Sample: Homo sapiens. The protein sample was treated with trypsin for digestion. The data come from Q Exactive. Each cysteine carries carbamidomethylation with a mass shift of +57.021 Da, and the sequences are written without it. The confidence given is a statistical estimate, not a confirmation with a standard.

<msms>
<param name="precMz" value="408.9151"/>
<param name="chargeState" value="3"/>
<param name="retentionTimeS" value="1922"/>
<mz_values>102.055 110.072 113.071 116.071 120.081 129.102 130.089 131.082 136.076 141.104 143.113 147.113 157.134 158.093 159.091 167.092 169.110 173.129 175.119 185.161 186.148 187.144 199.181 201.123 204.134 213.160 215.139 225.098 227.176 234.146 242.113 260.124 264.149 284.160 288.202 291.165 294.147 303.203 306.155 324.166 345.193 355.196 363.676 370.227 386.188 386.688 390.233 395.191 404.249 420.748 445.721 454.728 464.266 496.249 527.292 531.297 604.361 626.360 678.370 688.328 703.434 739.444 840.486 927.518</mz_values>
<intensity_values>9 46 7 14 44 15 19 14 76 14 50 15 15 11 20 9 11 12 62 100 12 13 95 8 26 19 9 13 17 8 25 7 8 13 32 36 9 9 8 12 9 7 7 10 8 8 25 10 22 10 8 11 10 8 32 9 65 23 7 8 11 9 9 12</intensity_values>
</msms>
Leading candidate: none found